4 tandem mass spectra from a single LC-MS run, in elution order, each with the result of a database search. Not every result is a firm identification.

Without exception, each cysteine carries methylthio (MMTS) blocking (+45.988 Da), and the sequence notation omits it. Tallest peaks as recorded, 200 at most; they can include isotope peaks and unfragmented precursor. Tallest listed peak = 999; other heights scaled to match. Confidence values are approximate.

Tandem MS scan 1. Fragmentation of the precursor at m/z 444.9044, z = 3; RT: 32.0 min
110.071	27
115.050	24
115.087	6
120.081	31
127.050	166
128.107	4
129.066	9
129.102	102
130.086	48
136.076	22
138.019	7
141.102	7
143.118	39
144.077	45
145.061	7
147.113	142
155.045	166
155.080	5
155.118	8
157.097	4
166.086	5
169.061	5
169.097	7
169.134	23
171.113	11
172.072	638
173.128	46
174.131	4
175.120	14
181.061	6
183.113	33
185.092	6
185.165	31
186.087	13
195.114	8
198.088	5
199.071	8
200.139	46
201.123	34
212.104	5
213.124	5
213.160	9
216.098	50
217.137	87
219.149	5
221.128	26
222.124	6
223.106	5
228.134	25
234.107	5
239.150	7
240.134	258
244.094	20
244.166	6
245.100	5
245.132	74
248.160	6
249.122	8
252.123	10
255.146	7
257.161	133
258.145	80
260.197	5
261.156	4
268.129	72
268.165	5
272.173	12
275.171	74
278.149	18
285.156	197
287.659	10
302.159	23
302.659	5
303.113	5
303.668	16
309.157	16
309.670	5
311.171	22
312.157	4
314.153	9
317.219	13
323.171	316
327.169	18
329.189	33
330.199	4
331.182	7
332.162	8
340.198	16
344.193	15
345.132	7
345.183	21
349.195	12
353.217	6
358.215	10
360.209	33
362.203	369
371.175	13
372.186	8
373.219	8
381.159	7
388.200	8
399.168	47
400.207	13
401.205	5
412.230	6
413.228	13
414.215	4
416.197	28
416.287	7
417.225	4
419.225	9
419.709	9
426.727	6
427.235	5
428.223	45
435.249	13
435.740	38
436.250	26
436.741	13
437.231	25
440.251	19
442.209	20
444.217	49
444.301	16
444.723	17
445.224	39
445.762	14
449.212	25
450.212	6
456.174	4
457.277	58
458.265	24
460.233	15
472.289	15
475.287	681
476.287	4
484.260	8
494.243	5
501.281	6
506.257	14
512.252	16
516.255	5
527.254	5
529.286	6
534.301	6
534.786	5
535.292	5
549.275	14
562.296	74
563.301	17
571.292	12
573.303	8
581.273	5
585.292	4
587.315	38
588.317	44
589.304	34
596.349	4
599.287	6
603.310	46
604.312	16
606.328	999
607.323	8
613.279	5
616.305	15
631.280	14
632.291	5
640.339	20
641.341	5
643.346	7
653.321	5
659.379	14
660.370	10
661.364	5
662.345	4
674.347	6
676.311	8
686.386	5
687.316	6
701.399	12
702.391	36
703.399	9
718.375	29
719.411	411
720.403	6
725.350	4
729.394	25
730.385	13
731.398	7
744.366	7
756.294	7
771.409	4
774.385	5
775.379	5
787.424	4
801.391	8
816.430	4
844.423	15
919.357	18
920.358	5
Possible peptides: {"RYELPAPSSGQK": "more likely than not, 75%"}
Peak identities: 147.113 y(1), 257.161 y(2)-H2O, 129.102 y(1)-H2O, 258.145 y(2)-NH3, 562.296 b(4), 275.171 y(2), 130.086 y(1)-NH3, 603.310 y(6), 702.391 a(6), 449.212 b(3), 302.159 y(6)(2+), 136.076 immonium Y, 563.301 b(4) isotope, 604.312 y(6) isotope, 506.257 y(5), 730.385 b(6), 419.225 y(4), 703.399 a(6) isotope, 534.301 a(4), 674.347 y(7), 450.212 b(3) isotope, 302.659 y(6)(2+) isotope
Likely also present: GNIMLSQK (2+, m/z 445.74): 172.072 b(2), 285.156 b(3), 362.203 y(3), 416.197 b(4), 475.287 y(4), 606.328 y(5), 719.411 y(6), 744.366 b(7)

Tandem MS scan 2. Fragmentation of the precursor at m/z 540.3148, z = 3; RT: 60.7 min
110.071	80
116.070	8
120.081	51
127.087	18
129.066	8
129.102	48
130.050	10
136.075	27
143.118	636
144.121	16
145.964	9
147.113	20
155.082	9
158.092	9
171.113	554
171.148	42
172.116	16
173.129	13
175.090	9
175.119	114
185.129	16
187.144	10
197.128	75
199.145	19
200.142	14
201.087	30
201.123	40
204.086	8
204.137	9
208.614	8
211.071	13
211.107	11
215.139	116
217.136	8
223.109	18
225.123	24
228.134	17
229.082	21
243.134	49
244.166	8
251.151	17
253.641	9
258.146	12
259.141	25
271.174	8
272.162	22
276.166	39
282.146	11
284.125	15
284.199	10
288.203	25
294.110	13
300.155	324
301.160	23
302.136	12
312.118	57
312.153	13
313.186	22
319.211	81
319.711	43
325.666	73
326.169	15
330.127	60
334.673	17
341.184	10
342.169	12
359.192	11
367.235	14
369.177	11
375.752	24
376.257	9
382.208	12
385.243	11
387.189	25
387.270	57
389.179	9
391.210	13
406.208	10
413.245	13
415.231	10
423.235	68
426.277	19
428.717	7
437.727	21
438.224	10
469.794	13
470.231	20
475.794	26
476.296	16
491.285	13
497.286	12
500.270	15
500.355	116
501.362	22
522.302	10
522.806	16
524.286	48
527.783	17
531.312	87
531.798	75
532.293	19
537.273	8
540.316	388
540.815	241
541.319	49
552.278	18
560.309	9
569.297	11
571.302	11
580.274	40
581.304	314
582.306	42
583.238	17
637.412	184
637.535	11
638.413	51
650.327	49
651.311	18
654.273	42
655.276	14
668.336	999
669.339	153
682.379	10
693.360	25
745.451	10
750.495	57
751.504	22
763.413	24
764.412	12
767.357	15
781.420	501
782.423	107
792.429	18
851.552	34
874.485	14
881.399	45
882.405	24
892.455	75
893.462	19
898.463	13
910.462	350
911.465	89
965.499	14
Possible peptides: {"ESTLHLSTLHLVLR": "highly likely, 90%"}
Modified residues: none
Elemental formula: C72H123N21O21
Calculated mass: 1617.9202 Da
Precursor error: +1.4 ppm
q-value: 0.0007
Taxon: Rattus norvegicus
Peak identities: 540.316 p(3+), 637.412 y(5), 500.355 y(4), 175.119 y(1), 319.211 y(5)(2+), 110.071 immonium H, 387.270 y(3), 750.495 y(6), 638.413 y(5) isotope, 319.711 y(5)(2+) isotope, 851.552 y(7), 288.203 y(2), 375.752 y(6)(2+), 751.504 y(6) isotope, 501.362 y(4) isotope, 426.277 y(7)(2+), 367.235 y(6)-NH3(2+), 469.794 y(8)(2+), 341.184 b(6)(2+), 745.451 y(13)(2+), 158.092 y(1)-NH3, 376.257 y(6)(2+) isotope, 271.174 y(2)-NH3
Likely also present: GLEISGTFTR (2+, m/z 540.79): 171.113 b(2), 276.166 y(2), 300.155 b(3), 423.235 y(3), 500.270 b(5), 524.286 y(4), 581.304 y(5), 668.336 y(6), 781.420 y(7), 910.462 y(8)

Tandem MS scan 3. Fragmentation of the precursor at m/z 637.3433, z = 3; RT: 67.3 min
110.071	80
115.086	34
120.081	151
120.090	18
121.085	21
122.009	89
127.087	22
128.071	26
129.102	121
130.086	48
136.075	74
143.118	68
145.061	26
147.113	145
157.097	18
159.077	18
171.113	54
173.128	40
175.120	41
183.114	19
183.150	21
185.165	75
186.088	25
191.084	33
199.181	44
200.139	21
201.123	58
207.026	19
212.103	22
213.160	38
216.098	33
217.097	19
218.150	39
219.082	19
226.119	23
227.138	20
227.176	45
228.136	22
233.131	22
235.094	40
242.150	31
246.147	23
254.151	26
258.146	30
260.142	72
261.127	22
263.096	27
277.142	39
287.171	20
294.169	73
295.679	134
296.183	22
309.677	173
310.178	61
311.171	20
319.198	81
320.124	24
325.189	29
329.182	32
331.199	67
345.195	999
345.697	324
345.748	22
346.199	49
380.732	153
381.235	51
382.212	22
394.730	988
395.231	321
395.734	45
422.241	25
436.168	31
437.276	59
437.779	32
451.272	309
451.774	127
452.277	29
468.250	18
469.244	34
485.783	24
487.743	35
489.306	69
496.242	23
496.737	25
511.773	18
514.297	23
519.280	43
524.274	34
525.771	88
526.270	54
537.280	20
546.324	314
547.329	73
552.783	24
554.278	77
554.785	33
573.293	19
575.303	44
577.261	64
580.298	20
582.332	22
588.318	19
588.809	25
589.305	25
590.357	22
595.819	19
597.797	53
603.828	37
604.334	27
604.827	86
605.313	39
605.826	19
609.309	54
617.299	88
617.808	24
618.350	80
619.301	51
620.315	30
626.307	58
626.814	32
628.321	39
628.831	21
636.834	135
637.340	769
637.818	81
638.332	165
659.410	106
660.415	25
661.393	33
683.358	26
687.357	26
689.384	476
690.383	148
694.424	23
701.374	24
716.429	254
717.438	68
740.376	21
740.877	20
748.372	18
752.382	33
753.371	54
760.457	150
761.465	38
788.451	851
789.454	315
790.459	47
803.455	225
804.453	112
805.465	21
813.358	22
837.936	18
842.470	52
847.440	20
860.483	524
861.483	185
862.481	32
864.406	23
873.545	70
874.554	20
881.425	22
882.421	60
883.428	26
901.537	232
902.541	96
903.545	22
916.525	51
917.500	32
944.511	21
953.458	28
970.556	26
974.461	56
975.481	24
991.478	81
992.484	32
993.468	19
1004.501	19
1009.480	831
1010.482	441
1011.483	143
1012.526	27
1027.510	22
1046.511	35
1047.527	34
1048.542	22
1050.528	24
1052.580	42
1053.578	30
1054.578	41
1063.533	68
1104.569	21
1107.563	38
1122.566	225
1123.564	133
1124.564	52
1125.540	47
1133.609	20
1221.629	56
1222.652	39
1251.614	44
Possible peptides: {"HRPQVAVICGSGLGGLTAK": "almost certain, 99%"}
Modified residues: only the fixed ones
Elemental formula: C81H140N26O23S2
Calculated mass: 1909.0026 Da
Precursor error: +2.9 ppm
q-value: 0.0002
Taxon: Rattus norvegicus
Peak identities: 345.195 b(6)(2+), 394.730 b(7)(2+), 788.451 b(7), 1009.480 y(11), 637.340 p(3+), 860.483 y(10), 689.384 b(6), 1010.482 y(11) isotope, 345.697 b(6)(2+) isotope, 395.231 b(7)(2+) isotope, 789.454 b(7) isotope, 546.324 y(6), 451.272 b(8)(2+), 716.429 y(8), 901.537 b(8), 1122.566 y(12), 803.455 y(9), 861.483 y(10) isotope, 309.677 b(5)(2+), 760.457 a(7), 690.383 b(6) isotope, 147.113 y(1), 1011.483 y(11) 2nd isotope, 1123.564 y(12) isotope, 451.774 b(8)(2+) isotope, 129.102 y(1)-H2O, 804.453 y(9) isotope, 659.410 y(7), 902.541 b(8) isotope, 617.299 b(12)-H2O(2+), 525.771 b(9)(2+), 991.478 y(11)-H2O, 319.198 y(3), 618.350 b(5), 110.071 immonium H, 554.278 b(10)(2+), 185.165 int VI-CO, 547.329 y(6) isotope, 294.169 b(2), 260.142 b(4)(2+), 873.545 a(8), 489.306 y(5), 143.118 int VA-CO, 717.438 y(8) isotope, 310.178 b(5)(2+) isotope, 201.123 y(2)-NH3, 626.307 b(12)(2+), 1221.629 y(13), 171.113 int VA, 526.270 b(9)(2+) isotope, 597.797 b(11)(2+), 842.470 y(10)-H2O, 1124.564 y(12) 2nd isotope, 346.199 b(6)(2+) 2nd isotope, 130.086 y(1)-NH3, 790.459 b(7) 2nd isotope, 395.734 b(7)(2+) 2nd isotope, 1251.614 b(12), 519.280 b(4), 277.142 b(2)-NH3, 218.150 y(2), 761.465 a(7) isotope, 1107.563 b(10), 213.160 int VI, 554.785 b(10)(2+) isotope, 661.393 a(6), 992.484 y(11)-H2O isotope, 626.814 b(12)(2+) isotope, 862.481 y(10) 2nd isotope, 329.182 int GGLT, 258.146 int SGL, 452.277 b(8)(2+) 2nd isotope, 325.189 int PQV, 145.061 int GS, 660.415 y(7) isotope, 496.737 y(11)-NH3(2+), 1050.528 b(9), 552.783 y(12)-H2O(2+), 496.242 y(11)-H2O(2+), 226.119 int PQ, 228.136 int QV, 903.545 b(8) 2nd isotope, 200.139 y(2)-H2O, 874.554 a(8) isotope, 207.026 int CG, 837.936 b(17)-H2O(2+)

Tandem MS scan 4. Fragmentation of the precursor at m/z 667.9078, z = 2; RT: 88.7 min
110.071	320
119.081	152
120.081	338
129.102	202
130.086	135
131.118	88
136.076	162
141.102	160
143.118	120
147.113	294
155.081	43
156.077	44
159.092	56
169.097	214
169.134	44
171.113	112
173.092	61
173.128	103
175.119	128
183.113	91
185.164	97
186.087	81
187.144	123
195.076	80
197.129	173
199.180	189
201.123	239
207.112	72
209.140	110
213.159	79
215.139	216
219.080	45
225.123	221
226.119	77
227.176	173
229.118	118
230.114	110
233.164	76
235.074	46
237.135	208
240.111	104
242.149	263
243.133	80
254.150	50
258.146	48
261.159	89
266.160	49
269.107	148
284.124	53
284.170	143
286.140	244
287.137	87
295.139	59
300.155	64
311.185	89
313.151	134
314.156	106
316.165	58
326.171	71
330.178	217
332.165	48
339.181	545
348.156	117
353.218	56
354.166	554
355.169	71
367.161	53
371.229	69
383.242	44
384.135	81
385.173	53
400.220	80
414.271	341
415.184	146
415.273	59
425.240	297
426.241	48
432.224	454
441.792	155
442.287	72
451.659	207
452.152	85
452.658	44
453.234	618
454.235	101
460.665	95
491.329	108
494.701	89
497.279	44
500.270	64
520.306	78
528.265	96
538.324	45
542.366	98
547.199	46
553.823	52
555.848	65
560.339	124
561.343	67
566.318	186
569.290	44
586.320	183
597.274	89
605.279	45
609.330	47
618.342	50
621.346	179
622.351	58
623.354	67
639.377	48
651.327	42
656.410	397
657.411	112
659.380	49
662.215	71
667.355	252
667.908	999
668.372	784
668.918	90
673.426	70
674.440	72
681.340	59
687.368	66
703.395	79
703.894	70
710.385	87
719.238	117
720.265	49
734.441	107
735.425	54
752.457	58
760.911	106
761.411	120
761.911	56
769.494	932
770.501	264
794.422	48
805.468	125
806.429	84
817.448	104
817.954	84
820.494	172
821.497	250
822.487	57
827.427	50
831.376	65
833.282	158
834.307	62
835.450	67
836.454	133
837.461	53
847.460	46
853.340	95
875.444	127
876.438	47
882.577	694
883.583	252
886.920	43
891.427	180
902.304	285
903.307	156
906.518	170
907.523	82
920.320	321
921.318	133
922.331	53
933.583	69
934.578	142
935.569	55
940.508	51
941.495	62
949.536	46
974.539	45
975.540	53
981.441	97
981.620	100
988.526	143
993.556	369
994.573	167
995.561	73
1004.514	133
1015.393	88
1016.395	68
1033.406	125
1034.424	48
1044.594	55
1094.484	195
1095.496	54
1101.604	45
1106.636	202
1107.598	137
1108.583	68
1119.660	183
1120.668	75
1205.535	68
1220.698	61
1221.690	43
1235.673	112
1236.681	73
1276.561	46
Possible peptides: {"(pyro)-QLEVILNKPGLK": "almost certain, 99%"}
Modified residues: cyclisation to pyroglutamate on the N-terminus
Elemental formula: C62H107N15O17
Calculated mass: 1333.7969 Da
Precursor error: +3.1 ppm
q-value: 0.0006
Taxon: Rattus norvegicus
Peak identities: 667.908 p(2+), 769.494 y(7), 882.577 y(8), 453.234 b(4), 354.166 b(3), 656.410 y(6), 414.271 y(4), 425.240 a(4), 147.113 y(1), 770.501 y(7) isotope, 883.583 y(8) isotope, 225.123 b(2), 129.102 y(1)-H2O, 566.318 b(5), 197.129 a(2), 441.792 y(8)(2+), 130.086 y(1)-NH3, 657.411 y(6) isotope, 491.329 y(9)(2+), 454.235 b(4) isotope, 542.366 y(5), 207.112 b(2)-H2O, 355.169 b(3) isotope, 326.171 a(3), 555.848 y(10)(2+), 415.273 y(4) isotope, 639.377 y(6)-NH3, 426.241 a(4) isotope, 538.324 a(5)

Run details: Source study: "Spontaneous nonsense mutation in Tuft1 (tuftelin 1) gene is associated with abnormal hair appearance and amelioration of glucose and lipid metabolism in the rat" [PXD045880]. The sample was sourced from Rattus norvegicus. Liver powder solubilised in 1% SDS, reduced with TCEP, alkylated with MMTS, SP4 cleanup, Lys-C/trypsin digestion, C18 desalting; 50 cm C18 nanoLC, 120 min gradient, Orbitrap Exploris 480 DDA with FAIMS (-40/-60 V). Sample details: strain: BXH6 recombinant inbred; material: liver; genotype: Tuft1 nonsense mutant. Digest: trypsin. Data were collected with HCD fragmentation on Orbitrap Exploris 480.